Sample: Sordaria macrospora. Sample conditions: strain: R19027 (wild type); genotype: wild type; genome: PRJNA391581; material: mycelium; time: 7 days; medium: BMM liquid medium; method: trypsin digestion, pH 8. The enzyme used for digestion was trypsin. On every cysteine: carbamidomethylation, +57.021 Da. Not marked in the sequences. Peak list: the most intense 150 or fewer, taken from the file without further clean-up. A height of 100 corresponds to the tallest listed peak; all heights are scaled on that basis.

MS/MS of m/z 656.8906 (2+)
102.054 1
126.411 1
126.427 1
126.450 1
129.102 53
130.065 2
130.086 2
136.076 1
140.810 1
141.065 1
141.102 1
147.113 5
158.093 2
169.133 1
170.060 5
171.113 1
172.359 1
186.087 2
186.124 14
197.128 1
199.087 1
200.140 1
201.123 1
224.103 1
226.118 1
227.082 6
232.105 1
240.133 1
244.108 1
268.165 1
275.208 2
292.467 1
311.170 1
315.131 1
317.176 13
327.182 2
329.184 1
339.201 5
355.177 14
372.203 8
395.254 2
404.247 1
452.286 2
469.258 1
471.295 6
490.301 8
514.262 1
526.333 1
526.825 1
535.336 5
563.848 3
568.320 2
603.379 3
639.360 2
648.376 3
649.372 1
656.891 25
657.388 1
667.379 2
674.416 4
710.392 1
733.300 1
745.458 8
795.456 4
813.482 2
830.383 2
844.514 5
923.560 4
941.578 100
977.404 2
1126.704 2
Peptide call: WGKPVAAIGSAKK, 99%
Modifications: none
Molecular formula: C61H101N17O15
Precursor error: +0.3 ppm
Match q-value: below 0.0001
Source protein: Catalase (SMACR_06468, A0A8S8ZN54)
Marked peaks:
- 129.102: y1-18
- 130.086: y1-17
- 147.113: y1
- 169.133: int PV-28
- 171.113: int VA
- 186.124: int GK
- 197.128: int PV
- 200.140: int AK
- 244.108: b2
- 268.165: int PVA
- 275.208: y2
- 329.184: int AIGS
- 339.201: int PVAA
- 355.177: b3-17
- 372.203: b3
- 452.286: int PVAAI
- 469.258: b4
- 471.295: y10^2+
- 490.301: y5
- 526.333: y11-18^2+
- 526.825: y11-17^2+
- 535.336: y11^2+
- 563.848: y12^2+
- 568.320: b5
- 603.379: y6
- 639.360: b6
- 648.376: p-17^2+
- 656.891: p^2+
- 657.388: p^2+ M+1
- 674.416: y7
- 710.392: b7
- 745.458: y8
- 844.514: y9
- 923.560: y10-18
- 941.578: y10
- 1126.704: y12